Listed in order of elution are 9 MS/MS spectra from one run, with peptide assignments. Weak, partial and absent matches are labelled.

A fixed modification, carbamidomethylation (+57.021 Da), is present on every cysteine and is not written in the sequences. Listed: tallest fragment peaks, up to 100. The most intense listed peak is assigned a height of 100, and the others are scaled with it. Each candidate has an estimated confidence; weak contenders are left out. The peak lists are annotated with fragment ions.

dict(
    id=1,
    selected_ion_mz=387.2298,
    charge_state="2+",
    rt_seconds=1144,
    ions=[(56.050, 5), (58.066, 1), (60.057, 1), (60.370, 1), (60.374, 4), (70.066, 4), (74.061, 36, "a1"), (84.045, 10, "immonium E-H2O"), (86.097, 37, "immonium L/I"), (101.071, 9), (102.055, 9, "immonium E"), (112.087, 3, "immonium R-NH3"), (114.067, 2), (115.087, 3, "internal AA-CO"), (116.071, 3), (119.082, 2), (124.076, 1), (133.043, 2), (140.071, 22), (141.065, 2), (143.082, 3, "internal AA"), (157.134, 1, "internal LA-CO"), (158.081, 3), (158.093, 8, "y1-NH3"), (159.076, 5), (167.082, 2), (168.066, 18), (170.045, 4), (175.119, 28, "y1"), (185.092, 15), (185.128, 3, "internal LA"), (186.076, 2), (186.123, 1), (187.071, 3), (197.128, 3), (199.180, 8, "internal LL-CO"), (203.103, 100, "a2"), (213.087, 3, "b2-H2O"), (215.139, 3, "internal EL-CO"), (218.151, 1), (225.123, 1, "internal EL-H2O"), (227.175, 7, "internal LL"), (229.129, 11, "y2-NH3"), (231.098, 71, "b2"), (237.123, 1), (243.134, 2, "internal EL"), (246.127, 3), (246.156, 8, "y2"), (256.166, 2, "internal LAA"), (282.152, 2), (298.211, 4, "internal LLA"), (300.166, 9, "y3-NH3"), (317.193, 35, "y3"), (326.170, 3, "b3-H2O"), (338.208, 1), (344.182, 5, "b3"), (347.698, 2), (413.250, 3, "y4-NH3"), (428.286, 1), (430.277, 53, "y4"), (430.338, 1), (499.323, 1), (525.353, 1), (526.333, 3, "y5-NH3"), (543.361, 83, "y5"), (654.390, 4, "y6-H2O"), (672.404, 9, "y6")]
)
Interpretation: TELLAAR
How sure: near certain
PTMs: none | Formula: C33H60N10O11 | Bond coverage: 6 of 6

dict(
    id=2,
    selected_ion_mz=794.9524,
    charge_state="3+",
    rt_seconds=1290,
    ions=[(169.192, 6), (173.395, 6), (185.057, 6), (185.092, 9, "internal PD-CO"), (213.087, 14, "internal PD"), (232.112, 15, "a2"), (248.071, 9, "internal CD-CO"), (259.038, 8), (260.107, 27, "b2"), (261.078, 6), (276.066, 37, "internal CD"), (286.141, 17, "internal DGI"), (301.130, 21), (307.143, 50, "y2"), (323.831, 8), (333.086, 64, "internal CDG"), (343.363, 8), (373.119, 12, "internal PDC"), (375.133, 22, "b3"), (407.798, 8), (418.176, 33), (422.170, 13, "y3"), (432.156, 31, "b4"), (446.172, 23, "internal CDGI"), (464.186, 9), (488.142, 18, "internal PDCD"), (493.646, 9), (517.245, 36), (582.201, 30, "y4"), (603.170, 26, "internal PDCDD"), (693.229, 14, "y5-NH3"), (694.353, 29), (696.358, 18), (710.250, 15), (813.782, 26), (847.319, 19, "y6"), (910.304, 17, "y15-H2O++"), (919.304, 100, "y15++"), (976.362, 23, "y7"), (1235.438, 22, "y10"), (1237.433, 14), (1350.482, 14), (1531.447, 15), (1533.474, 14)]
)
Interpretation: VCDGIPDCDDGSDEHQCDCK with an M+1 precursor
How sure: near certain
PTMs: only the fixed ones | Formula: C89H136N28O41S4 | Bond coverage: 10 of 19

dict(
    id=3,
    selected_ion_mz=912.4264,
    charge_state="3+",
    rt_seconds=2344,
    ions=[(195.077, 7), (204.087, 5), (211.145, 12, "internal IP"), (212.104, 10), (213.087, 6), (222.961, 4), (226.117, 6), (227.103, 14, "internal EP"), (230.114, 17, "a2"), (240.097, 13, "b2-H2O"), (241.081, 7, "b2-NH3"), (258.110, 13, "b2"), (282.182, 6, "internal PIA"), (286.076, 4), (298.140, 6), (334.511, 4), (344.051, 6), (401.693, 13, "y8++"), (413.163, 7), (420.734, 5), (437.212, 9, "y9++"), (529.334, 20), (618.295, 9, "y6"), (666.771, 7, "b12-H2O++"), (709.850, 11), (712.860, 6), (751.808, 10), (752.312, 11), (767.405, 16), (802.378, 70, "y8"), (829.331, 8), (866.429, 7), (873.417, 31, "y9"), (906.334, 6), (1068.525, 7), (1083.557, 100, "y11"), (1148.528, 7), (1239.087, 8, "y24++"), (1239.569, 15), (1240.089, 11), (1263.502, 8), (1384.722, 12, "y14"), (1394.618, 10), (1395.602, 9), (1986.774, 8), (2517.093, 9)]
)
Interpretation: QEPEIDDDAAHETSIPIAPSGQNSGR with an M+1 precursor
How sure: toss-up

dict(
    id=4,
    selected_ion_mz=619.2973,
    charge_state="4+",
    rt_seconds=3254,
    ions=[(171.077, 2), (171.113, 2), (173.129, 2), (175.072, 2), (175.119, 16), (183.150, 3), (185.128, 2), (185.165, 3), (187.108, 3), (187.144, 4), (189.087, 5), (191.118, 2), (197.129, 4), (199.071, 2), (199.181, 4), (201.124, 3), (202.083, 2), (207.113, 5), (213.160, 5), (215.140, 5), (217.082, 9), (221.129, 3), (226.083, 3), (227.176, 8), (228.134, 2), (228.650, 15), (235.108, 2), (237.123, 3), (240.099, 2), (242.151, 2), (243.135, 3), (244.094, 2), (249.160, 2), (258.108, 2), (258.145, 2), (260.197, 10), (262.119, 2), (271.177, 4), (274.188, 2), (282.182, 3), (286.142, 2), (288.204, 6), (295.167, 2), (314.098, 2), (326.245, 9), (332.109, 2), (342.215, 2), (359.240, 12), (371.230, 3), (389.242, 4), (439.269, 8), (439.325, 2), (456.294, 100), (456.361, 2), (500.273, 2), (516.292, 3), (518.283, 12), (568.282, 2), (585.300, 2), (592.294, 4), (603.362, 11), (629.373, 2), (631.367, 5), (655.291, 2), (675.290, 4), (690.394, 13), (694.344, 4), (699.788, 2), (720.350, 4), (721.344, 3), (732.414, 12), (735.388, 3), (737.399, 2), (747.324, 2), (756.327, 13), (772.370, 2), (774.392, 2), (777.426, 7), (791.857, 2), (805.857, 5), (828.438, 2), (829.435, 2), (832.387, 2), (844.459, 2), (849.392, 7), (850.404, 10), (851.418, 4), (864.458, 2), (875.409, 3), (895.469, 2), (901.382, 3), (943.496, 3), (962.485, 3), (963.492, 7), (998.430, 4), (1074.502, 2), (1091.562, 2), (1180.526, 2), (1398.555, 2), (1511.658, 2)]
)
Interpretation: no reliable match

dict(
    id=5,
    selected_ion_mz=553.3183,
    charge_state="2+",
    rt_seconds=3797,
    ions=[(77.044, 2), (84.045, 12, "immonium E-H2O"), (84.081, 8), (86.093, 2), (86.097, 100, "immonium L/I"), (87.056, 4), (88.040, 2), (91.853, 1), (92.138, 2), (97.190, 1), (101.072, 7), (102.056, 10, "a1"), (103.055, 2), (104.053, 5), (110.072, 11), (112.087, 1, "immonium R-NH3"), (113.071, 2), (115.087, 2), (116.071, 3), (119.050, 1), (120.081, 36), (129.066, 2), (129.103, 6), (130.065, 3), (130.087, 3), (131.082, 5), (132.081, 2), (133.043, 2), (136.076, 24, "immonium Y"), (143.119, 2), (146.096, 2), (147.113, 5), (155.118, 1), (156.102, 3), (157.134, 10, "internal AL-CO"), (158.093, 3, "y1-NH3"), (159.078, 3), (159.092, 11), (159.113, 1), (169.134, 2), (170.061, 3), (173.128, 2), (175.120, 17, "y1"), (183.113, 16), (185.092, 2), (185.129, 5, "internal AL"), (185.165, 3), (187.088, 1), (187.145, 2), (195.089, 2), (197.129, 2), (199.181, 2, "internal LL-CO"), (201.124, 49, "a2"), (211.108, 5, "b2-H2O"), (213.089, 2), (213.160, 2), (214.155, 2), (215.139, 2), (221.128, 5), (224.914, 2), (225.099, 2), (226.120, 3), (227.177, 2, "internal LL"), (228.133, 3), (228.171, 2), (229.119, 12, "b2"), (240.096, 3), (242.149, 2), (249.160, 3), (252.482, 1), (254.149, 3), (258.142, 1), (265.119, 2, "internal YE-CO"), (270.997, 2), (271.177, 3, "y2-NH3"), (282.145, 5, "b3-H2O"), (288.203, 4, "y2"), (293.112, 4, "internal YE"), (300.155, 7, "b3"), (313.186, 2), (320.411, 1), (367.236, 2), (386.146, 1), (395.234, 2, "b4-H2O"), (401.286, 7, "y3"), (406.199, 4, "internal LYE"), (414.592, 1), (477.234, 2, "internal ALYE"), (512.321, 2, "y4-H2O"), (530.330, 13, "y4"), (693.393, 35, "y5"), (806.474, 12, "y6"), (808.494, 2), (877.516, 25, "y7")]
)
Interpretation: EVALYELLR
How sure: very likely
Other contenders: VEALYELLR (long shot)
Another sequence also explains some of the peaks.
PTMs: none | Formula: C51H84N12O15 | Bond coverage: 7 of 8

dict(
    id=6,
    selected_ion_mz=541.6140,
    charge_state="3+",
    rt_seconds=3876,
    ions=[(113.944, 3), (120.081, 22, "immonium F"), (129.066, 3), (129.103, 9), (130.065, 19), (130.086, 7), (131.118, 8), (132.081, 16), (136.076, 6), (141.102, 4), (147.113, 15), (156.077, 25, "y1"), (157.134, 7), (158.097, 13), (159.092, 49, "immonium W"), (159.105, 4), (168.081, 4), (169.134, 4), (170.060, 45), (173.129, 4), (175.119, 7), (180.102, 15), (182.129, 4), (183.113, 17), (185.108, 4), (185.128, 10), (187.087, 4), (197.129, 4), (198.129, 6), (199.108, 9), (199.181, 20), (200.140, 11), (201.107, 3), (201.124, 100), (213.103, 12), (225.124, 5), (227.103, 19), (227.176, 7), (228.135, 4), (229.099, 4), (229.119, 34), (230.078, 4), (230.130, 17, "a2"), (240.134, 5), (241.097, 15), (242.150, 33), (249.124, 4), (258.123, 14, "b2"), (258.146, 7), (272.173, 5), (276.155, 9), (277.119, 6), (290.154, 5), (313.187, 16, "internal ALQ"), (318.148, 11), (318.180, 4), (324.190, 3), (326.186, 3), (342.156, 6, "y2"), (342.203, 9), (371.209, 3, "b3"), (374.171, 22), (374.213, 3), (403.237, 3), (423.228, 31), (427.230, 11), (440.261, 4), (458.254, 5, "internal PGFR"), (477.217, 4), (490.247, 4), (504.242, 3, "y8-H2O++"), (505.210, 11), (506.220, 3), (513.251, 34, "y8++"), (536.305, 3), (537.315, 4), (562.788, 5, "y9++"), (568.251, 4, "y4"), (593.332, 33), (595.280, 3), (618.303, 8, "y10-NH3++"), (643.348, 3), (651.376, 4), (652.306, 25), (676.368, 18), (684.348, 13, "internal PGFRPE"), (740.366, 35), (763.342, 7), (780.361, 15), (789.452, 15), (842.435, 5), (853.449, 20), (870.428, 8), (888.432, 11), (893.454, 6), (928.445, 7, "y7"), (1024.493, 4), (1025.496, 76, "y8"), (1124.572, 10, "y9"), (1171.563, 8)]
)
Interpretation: WALQVPGFRPEWH
How sure: near certain
PTMs: none | Formula: C79H107N21O17 | Bond coverage: 8 of 12

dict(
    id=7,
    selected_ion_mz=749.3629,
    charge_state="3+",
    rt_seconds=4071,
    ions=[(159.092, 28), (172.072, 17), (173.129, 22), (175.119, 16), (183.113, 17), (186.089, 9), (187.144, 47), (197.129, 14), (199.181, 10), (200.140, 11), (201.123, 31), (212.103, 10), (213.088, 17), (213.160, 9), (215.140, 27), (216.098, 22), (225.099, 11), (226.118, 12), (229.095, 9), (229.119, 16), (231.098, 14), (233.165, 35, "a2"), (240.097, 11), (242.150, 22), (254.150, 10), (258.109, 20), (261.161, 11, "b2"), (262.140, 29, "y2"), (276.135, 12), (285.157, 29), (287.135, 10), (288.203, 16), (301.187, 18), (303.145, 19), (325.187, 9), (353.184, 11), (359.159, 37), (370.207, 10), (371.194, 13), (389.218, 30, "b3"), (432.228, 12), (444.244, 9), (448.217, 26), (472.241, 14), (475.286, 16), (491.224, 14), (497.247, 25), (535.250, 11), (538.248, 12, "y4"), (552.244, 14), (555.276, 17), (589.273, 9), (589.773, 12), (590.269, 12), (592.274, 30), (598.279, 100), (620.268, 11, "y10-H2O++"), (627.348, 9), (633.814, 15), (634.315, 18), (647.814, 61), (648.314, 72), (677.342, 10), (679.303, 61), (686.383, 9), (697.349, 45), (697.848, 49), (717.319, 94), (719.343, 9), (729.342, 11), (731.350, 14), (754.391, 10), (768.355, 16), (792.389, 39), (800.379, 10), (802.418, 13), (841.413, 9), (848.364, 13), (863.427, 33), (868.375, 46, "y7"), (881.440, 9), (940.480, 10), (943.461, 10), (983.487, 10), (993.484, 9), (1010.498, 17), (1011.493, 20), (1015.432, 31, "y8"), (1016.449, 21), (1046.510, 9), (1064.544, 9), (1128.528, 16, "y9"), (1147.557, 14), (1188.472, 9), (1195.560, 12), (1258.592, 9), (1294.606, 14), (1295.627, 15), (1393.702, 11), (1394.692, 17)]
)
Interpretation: FIQIQEQTELFSNEFEDK with an M+1 precursor
How sure: likely

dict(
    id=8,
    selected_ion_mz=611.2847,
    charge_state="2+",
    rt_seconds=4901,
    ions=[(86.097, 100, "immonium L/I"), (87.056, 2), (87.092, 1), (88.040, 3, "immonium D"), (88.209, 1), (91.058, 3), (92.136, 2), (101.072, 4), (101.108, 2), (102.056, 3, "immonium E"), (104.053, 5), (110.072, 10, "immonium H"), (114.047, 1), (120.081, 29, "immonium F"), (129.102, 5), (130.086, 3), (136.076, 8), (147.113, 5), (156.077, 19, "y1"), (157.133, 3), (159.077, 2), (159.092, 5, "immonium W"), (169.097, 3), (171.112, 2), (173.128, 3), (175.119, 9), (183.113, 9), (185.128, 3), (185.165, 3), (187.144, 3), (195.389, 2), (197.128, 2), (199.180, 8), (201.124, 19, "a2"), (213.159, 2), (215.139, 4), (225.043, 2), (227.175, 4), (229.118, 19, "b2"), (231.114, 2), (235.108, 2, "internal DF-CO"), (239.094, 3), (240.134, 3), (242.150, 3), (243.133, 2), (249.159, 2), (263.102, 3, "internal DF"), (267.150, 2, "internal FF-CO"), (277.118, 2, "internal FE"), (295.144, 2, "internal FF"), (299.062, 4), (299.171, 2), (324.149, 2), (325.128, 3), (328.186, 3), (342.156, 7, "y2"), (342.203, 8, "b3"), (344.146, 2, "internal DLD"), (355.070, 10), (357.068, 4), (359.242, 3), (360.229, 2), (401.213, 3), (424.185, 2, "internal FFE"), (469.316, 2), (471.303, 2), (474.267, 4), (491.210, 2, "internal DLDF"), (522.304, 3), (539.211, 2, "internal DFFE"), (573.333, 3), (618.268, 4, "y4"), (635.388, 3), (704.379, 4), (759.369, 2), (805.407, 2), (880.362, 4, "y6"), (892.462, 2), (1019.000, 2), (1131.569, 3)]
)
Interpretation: LDLDFFEWH
How sure: very likely
PTMs: none | Formula: C60H76N12O16 | Bond coverage: 5 of 8

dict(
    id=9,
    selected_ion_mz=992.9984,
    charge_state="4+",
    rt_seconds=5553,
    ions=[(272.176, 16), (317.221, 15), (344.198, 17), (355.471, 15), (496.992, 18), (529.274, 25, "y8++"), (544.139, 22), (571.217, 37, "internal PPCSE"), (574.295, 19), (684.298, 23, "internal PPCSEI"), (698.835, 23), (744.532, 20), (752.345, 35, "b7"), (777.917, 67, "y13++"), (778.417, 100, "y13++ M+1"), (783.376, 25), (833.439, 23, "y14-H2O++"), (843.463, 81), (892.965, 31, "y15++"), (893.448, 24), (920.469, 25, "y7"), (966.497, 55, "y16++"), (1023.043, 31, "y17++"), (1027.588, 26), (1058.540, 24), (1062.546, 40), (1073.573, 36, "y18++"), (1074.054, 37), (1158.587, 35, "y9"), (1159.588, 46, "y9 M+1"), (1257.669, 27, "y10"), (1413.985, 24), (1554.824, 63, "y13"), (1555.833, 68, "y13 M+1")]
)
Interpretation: YEGSLTTPPCSEIVTWTIFTEPVTVTHDQLELFR with an M+2 precursor
How sure: very likely
PTMs: only the fixed ones | Formula: C180H272N42O57S | Bond coverage: 10 of 33

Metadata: Enzyme used for proteolysis: trypsin. MS2 fragmentation method: HCD.